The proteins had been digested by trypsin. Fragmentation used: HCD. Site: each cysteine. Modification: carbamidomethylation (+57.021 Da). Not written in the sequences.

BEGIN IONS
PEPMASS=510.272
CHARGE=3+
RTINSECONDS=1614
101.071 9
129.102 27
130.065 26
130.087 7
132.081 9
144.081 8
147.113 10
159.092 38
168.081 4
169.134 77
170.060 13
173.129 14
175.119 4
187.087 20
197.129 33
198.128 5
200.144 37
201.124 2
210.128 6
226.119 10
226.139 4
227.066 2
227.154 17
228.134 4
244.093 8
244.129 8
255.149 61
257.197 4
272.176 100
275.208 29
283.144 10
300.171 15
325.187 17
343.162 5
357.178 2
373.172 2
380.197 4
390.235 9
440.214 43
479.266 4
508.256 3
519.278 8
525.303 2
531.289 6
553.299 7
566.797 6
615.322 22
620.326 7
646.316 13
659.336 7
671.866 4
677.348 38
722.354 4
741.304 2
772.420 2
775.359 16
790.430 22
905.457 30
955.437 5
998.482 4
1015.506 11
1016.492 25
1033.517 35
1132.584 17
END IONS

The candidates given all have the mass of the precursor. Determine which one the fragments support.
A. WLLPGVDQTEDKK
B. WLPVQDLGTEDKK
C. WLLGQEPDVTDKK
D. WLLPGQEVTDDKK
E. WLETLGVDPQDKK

The answer is B. Matching b and y ions: 8 for A, 14 for B, 6 for C, 6 for D and 6 for E.

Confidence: high, 99%
Peak identities:
* 272.176 = a2
* 169.134 = internal PV-28
* 440.214 = internal PVQD
* 677.348 = y6
* 159.092 = imm. W
* 1033.517 = y9
* 197.129 = internal PV
* 905.457 = y8
* 275.208 = y2
* 129.102 = y1-18
* 1016.492 = y9-17
* 790.430 = y7
* 615.322 = y11^2
* 325.187 = internal PVQ
* 1132.584 = y10
* 300.171 = b2
* 1015.506 = y9-18
* 147.113 = y1
* 101.071 = imm. Q
* 390.235 = y3
* 519.278 = y4
* 244.129 = internal DK
* 244.093 = internal QD
* 130.087 = y1-17
* 620.326 = y5
* 659.336 = y6-18
* 553.299 = internal PVQDL
* 566.797 = y10^2
* 343.162 = internal VQD
* 257.197 = y2-18
* 722.354 = b6-17
* 228.134 = internal VQ
* 671.866 = y12^2
* 508.256 = y9-18^2
* 373.172 = internal EDK
* 772.420 = y7-18
* 357.178 = internal QDL